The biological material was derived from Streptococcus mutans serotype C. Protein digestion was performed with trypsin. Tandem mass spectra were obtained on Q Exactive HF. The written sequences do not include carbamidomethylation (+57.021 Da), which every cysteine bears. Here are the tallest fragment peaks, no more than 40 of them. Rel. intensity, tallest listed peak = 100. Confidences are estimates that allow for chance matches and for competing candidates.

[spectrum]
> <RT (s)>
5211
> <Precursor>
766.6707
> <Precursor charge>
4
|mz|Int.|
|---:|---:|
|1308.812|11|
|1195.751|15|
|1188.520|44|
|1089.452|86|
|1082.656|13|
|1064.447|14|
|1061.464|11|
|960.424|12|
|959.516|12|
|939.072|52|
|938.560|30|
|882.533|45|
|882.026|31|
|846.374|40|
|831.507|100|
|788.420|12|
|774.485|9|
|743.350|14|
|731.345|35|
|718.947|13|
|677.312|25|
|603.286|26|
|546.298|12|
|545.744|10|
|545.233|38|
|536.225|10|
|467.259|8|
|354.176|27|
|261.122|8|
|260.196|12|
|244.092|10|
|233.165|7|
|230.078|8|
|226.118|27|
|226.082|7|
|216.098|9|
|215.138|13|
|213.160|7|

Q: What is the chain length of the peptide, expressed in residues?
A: 27 residues in total.

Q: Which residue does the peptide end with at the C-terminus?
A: K, that is, lysine.

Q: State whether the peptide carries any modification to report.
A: No modifications to list.

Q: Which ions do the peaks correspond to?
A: 260.196 (y2), 1082.656 (y10), 1195.751 (y11), 1308.812 (y12), 718.947 (y13(2+)), 831.507 (y15(2+)), 882.026 (y16(2+)), 938.560 (y17(2+)), 603.286 (b5), 731.345 (b6), 846.374 (b7), 960.424 (b8), 1089.452 (b9), 545.233 (b9(2+)), 1188.520 (b10), 536.225 (b9-H2O(2+)), 1061.464 (a9), 213.160 (int. VL), 215.138 (int. LT), 216.098 (int. QD-CO), 226.118 (int. PQ), 244.092 (int. QD), 354.176 (int. PQQ), 467.259 (int. PQQI), 882.533 (y16(2+) iso1)

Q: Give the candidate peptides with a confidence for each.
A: ERMSVQDNEVLTPQQIINIRPVTAAIK (almost certain)

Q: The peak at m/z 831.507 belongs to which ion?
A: Identity of m/z 831.507: y15(2+) - the last 15 residues (PQQIINIRPVTAAIK), charge 2+.

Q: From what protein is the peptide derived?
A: DNA-directed RNA polymerase subunit beta (rpoB, Q8DS46), residues 437 to 463.

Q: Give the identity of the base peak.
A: mz=831.507; ion=y15(2+); description=the last 15 residues (PQQIINIRPVTAAIK), charge 2+

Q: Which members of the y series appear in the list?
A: y2, y10, y11, y12, y13, y15, y16 and y17.